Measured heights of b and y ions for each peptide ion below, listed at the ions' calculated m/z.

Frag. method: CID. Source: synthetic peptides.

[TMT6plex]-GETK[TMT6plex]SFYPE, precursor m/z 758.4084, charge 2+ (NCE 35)
636.355 ... 100 b7++; 555.245 ... 41 y4; 1271.704 ... 13 b7; 684.882 ... 9 b8++; 1108.640 ... 8 b6; 481.290 ... 7 b5++
245.113 ... 6 y2; 416.234 ... 6 b2; 1100.583 ... 5 y7; 437.774 ... 4 b4++; 615.316 ... 4 y8++; 408.177 ... 3 y3
287.192 ... 2 b1; 874.540 ... 2 b4; 961.572 ... 2 b5; 999.535 ... 2 y6; 517.282 ... 1 b3

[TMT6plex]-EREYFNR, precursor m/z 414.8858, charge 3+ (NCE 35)
534.769 ... 100 b6++; 436.230 ... 94 y3; 258.161 ... 53 b2++; 599.294 ... 53 y4; 477.748 ... 51 b5++; 442.722 ... 50 y6++
359.213 ... 45 b1; 404.214 ... 43 b4++; 322.682 ... 40 b3++; 289.162 ... 35 y2; 175.119 ... 29 y1; 728.336 ... 22 y5
364.672 ... 9 y5++; 300.150 ... 8 y4++; 218.619 ... 6 y3++; 515.314 ... 4 b2; 644.357 ... 1 b3; 954.488 ... 1 b5

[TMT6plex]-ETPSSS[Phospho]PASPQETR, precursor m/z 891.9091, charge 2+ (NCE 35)
630.321 ... 100 y5; 885.442 ... 69 y8; 717.353 ... 57 y6; 460.260 ... 33 b2; 1066.466 ... 28 b8; 359.213 ... 19 b1
1323.558 ... 16 y12; 644.345 ... 14 b4; 731.377 ... 13 b5; 276.167 ... 12 y2; 613.756 ... 12 y11++; 788.390 ... 10 y7
533.268 ... 8 y4; 662.282 ... 8 y12++; 1226.505 ... 8 y11; 1507.651 ... 8 b12; 1424.605 ... 7 y13; 570.240 ... 6 y10++
526.724 ... 5 y9++; 557.313 ... 4 b3; 712.806 ... 4 y13++; 1608.699 ... 4 b13; 898.376 ... 3 b6; 1052.441 ... 3 y9
1139.473 ... 3 y10; 1153.498 ... 3 b9; 1378.609 ... 3 b11; 394.698 ... 2 y7++; 405.209 ... 2 y3; 443.225 ... 1 y8++

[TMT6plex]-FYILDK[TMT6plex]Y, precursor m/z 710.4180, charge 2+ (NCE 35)
539.339 ... 100 y2; 881.497 ... 97 b5; 619.881 ... 48 b6++; 540.302 ... 42 b2; 767.450 ... 28 y4; 1043.597 ... 27 y6
653.386 ... 24 b3; 880.534 ... 24 y5; 377.239 ... 22 b1; 654.366 ... 21 y3; 766.470 ... 14 b4

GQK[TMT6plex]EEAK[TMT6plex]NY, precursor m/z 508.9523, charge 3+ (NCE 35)
615.366 ... 100 b7++; 491.756 ... 55 y6++; 724.419 ... 45 y4; 427.234 ... 36 y5++; 436.737 ... 34 b6++; 653.382 ... 34 y3
401.219 ... 32 b5++; 670.385 ... 31 y7++; 543.345 ... 24 b3; 672.388 ... 21 b4; 296.124 ... 20 y2; 362.713 ... 16 y4++
336.698 ... 14 b4++; 186.087 ... 11 b2; 272.176 ... 11 b3++; 853.462 ... 11 y5; 182.081 ... 10 y1; 327.195 ... 9 y3++
801.430 ... 7 b5; 982.504 ... 2 y6

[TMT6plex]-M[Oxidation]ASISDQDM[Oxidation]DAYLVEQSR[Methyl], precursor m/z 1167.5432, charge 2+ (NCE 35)
979.521 ... 100 y8; 850.418 ... 57 b6; 1093.503 ... 49 b8; 1484.669 ... 44 y12; 1241.583 ... 43 y10; 1094.548 ... 42 y9
1355.566 ... 40 b10; 1686.728 ... 21 y14; 1356.610 ... 19 y11; 533.268 ... 16 y4; 745.420 ... 15 y6; 648.359 ... 14 b4
908.484 ... 12 y7; 678.809 ... 11 y11++; 1801.819 ... 11 b14; 632.336 ... 10 y5; 1589.666 ... 10 b12; 1599.696 ... 8 y13
1957.881 ... 8 y17; 404.225 ... 7 y3; 978.476 ... 7 b7; 1702.750 ... 7 b13; 535.275 ... 6 b3; 735.391 ... 6 b5
943.925 ... 6 y16++; 1426.603 ... 6 b11; 1886.844 ... 6 y16; 1799.812 ... 5 y15; 448.243 ... 4 b2; 1930.861 ... 4 b15
900.409 ... 3 y15++; 1240.539 ... 3 b9; 377.206 ... 2 b1

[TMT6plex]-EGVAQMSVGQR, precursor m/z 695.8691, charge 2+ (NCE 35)
1032.526 ... 100 y10; 876.436 ... 98 y8; 714.398 ... 66 b5; 515.303 ... 62 b3; 586.340 ... 55 b4; 932.471 ... 45 b7
359.213 ... 43 b1; 416.234 ... 39 b2; 845.439 ... 38 b6; 677.340 ... 35 y6; 546.299 ... 32 y5; 1031.539 ... 30 b8
805.398 ... 28 y7; 1216.619 ... 28 b10; 516.766 ... 20 y10++; 360.199 ... 19 y3; 1088.561 ... 16 b9; 488.256 ... 15 y9++
459.267 ... 12 y4; 975.504 ... 12 y9; 303.178 ... 4 y2; 339.174 ... 1 y6++

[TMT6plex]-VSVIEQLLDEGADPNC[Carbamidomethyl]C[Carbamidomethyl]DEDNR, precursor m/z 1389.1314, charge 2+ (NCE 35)
1179.415 ... 100 y9; 1598.848 ... 52 b13; 1226.719 ... 28 b9; 998.608 ... 14 b7; 1355.762 ... 12 b10; 885.524 ... 11 b6
1111.692 ... 11 b8; 1551.543 ... 10 y13; 1422.501 ... 8 y12; 757.466 ... 7 b5; 1181.500 ... 7 y20++; 1483.821 ... 6 b12
1666.570 ... 6 y14; 515.339 ... 4 b3; 628.423 ... 4 b4; 1294.442 ... 4 y10; 533.231 ... 3 y4; 1412.783 ... 3 b11
1779.654 ... 3 y15; 968.320 ... 2 y7; 1365.479 ... 2 y11; 1892.739 ... 2 y16; 416.271 ... 1 b2; 648.258 ... 1 y5
808.289 ... 1 y6; 1082.363 ... 1 y8

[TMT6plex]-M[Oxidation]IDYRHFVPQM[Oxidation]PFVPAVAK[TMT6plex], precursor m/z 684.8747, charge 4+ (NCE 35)
675.009 ... 100 b14+++; 1012.010 ... 76 b14++; 714.471 ... 46 y5; 357.739 ... 38 y5++; 764.062 ... 29 b17+++; 641.986 ... 18 b13+++
715.407 ... 17 y11++; 787.741 ... 17 b18+++; 447.313 ... 15 y2; 731.039 ... 14 b16+++; 546.381 ... 10 y3; 376.276 ... 9 y1
654.342 ... 8 b8++; 560.613 ... 5 b11+++; 617.418 ... 5 y4; 840.415 ... 5 b11++; 962.476 ... 4 b13++; 377.206 ... 3 b1
602.852 ... 3 y9++; 666.881 ... 3 y10++; 407.273 ... 2 y6++; 529.334 ... 2 y8++; 605.317 ... 2 b3; 657.040 ... 2 y15+++
707.360 ... 2 b15+++; 813.540 ... 2 y6; 1096.055 ... 2 b16++; 604.808 ... 1 b7++; 766.898 ... 1 b10++; 838.476 ... 1 y13++

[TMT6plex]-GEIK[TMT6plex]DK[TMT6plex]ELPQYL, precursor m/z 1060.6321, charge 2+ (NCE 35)
1001.603 ... 100 b5; 800.997 ... 96 b8++; 744.455 ... 78 b7++; 913.553 ... 77 b10++; 995.085 ... 69 b11++; 1119.661 ... 67 y7
1600.988 ... 30 b8; 1487.904 ... 17 b7; 679.934 ... 11 b6++; 520.277 ... 9 y4; 886.576 ... 9 b4; 853.019 ... 8 y10++
849.524 ... 7 b9++; 1234.688 ... 6 y8; 633.361 ... 4 y5; 917.540 ... 4 y11++; 416.234 ... 3 b2; 529.318 ... 3 b3
1358.861 ... 3 b6; 1591.946 ... 3 y9; 796.477 ... 2 y9++; 1705.030 ... 2 y10